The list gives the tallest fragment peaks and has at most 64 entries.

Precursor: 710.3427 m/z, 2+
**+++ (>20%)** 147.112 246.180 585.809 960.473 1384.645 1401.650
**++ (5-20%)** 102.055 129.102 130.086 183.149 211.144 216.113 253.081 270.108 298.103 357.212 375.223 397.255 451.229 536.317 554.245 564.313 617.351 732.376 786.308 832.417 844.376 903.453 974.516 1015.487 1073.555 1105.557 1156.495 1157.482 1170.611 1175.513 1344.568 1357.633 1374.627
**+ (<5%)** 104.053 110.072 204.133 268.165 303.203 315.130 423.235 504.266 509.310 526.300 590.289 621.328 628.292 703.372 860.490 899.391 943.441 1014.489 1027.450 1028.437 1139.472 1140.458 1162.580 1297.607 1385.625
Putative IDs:
1) [+57.0215]-QEMNKDLEEVK: 0.50
2) QE[+57.0215]MNKDLEEVK: 0.25
The peaks do not settle the modification site.
Annotated peaks (top candidate): 147.112 = y1, 246.180 = y2, 129.102 = y1-H2O, 1105.557 = y9, 732.376 = y6, 298.103 = b2-NH3, 130.086 = y1-NH3, 1157.482 = b9-NH3, 617.351 = y5, 1156.495 = b9-H2O, 974.516 = y8, 786.308 = b6-NH3, 357.212 = y3-H2O, 102.055 = imm E, 375.223 = y3, 899.391 = b7-NH3, 504.266 = y4, 1028.437 = b8-NH3, 104.053 = imm M, 1027.450 = b8-H2O, 315.130 = b2

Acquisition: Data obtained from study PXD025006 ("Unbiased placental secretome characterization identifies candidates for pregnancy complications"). The sample analysed here came from Mus musculus. The proteins underwent trypsin digestion. The instrument was Q Exactive.